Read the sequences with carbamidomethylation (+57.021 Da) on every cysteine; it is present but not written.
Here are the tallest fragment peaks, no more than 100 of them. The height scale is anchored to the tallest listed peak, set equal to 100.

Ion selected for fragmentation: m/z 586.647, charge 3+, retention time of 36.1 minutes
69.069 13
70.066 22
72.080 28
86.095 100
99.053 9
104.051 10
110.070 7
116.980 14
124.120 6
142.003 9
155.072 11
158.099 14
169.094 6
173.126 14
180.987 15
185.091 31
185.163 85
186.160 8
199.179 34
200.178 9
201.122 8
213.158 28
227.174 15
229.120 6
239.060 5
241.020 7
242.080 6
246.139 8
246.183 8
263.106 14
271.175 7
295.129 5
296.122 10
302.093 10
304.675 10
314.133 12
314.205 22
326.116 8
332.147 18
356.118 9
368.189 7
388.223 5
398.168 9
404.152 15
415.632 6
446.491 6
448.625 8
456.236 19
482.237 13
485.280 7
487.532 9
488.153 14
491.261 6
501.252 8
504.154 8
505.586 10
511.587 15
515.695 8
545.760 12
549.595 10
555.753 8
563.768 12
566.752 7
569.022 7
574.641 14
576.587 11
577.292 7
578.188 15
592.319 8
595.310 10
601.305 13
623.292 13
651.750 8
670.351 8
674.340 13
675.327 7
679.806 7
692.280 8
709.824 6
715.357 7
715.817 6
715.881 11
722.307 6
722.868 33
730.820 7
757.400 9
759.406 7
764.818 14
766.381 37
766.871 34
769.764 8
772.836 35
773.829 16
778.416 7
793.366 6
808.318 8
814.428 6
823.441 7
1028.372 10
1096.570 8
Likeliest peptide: LISPSAVHHIDKQPSE - 0.90
Modified residues: none | Share of listed intensity explained: 27% | Bond coverage: 6 of 15 | Neutral mass: 1756.919 Da | Order taken from the database: S5-A6, H8-Q13, P14-E16
Labelled peaks: 86.095 [Imm-L/I] | 766.381 [y14(2+)] | 199.179 [a2] | 722.868 [y13(2+)] | 72.080 [Imm-V] | 70.066 [Imm-P] | 314.205 [b3] | 332.147 [y3] | 227.174 [b2] | 674.340 [y12(2+)] | 314.133 [y3-18] | 545.760 [y9(2+)] | 595.310 [y10(2+)] | 110.070 [Imm-H]

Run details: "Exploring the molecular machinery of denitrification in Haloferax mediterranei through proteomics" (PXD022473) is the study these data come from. Sample from Haloferax mediterranei ATCC 33500. Recorded for this sample: strain: R-4 (ATCC 33500); material: membrane fraction (detergent micelles); genotype: wild type; treatment: anaerobic with 50 mM nitrate (denitrifying); time: 6 days anaerobic incubation; medium: 20% salt water with 0.5% yeast extract; extract: Triton X-100 solubilised membrane proteins; method: reversed-phase peptide LC, positive ESI QTOF, Auto MS/MS. The digest was prepared with trypsin. Which fragmentation method? CID.